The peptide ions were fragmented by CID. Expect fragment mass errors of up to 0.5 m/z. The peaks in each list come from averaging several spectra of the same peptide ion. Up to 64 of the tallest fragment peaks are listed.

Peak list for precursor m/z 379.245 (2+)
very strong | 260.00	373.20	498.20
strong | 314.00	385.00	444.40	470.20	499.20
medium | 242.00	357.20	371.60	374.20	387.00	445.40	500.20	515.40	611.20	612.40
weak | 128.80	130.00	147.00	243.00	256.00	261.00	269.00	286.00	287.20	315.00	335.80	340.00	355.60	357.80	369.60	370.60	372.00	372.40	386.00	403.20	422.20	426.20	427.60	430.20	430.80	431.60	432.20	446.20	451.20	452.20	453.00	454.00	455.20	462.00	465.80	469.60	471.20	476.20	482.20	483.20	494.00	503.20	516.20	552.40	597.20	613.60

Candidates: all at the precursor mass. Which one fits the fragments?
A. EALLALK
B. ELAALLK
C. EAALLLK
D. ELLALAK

B, peptide ELAALLK.

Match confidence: very strong
Annotated peaks: b5 498.20, y3 373.20, y2 260.00, y4 444.40, b5+i 499.20, b4 385.00, a5 470.20, b3 314.00, y3+i 374.20, b6 611.20, y4+i 445.40, y5 515.40, b4+i 386.00, y1 147.00, a3 286.00, y1-NH3 130.00